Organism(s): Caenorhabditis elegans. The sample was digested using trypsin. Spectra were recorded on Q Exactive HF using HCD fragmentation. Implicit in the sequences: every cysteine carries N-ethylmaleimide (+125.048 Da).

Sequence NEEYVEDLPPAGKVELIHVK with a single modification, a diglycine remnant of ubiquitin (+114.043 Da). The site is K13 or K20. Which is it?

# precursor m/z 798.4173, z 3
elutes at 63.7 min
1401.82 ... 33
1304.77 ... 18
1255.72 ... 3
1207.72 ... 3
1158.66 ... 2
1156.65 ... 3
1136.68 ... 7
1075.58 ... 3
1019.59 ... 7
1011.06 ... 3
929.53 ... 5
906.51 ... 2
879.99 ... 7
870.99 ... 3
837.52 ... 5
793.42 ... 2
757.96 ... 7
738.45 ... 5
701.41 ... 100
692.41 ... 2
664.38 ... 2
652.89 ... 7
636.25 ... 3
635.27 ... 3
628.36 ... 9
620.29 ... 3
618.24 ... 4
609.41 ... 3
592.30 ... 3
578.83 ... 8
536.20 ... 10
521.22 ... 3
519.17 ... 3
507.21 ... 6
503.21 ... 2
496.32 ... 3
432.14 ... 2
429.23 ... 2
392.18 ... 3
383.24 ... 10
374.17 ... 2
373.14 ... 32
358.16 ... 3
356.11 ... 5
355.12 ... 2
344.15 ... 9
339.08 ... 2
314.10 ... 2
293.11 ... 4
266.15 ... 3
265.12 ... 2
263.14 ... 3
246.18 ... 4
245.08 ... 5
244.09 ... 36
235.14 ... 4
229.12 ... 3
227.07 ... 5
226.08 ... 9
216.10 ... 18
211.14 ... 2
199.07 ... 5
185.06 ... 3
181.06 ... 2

y3 at 383.24, y6 at 738.45 and y7 at 837.52 can be matched with the modification on K13, but not with it on K20. The modification is placed on K13, which gives NEEYVEDLPPAGK[+114.0429]VELIHVK.

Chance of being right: 99%
Annotated peaks: 701.41: y12^2+, 244.09: b2, 1401.82: y12, 373.14: b3, 216.10: a2, 1304.77: y11, 536.20: b4, 383.24: y3, 226.08: b2-18, 344.15: int VED, 652.89: y11^2+, 1136.68: y9, 879.99: y15^2+, 757.96: y13^2+, 507.21: int YVED, 929.53: y16^2+, 356.11: b3-17, 738.45: y6, 245.08: int ED, 227.07: b2-17, 837.52: y7, 293.11: int EY, 246.18: y2, 618.24: b5-17, 235.14: int YV-28, 609.41: y5, 519.17: b4-17, 1011.06: y17^2+, 870.99: y15-18^2+, 392.18: int EYV, 635.27: b5, 229.12: int VE, 1207.72: y10, 263.14: int YV, 266.15: int PPA, 358.16: int EDL, 496.32: y4, 1075.58: y18^2+, 521.22: int EEYV, 692.41: y12-18^2+, 664.38: int PPAGK[+114.0429]V, 265.12: int EY-28, 355.12: b3-18, 374.17: int EYV-18, 211.14: int LP